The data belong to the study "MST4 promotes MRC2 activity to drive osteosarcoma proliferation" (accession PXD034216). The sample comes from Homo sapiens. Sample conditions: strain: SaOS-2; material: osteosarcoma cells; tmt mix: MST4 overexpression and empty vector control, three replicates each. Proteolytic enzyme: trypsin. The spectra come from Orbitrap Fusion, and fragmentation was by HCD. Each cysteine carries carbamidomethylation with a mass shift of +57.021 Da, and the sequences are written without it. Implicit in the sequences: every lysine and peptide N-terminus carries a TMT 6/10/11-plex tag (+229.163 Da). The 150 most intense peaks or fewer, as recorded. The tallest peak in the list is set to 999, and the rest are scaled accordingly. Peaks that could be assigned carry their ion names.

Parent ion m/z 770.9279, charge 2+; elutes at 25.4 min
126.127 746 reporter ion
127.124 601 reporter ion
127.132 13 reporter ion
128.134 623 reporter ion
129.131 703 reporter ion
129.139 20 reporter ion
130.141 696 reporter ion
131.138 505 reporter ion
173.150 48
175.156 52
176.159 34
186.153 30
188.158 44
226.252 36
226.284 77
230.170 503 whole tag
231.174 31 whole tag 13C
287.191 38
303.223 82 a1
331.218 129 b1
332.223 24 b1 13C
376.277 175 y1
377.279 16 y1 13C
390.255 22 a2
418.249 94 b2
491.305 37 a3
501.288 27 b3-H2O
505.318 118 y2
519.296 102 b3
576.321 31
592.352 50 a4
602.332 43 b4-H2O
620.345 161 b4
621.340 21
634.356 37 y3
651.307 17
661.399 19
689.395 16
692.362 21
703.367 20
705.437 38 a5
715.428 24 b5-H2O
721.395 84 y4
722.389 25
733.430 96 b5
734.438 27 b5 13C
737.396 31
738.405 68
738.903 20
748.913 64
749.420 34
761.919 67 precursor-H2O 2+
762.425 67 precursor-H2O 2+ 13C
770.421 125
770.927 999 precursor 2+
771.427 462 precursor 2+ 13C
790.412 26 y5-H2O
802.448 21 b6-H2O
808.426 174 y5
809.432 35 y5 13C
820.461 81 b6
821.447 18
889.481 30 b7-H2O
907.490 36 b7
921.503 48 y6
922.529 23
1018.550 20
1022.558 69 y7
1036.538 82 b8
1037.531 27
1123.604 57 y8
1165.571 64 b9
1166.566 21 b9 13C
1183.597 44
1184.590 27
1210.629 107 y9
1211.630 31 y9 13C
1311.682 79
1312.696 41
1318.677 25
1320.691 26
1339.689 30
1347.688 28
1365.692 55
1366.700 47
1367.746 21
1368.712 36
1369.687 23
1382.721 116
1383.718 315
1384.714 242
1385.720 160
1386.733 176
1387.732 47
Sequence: TSTTLSSEEK (99%)
Formula: C59[13C]8H115N13[15N]2O25
Theoretical neutral mass: 1539.8398 Da
Bond coverage: 9 of 9
Observed mass: 1539.841 Da
Residues whose order the peaks leave open: none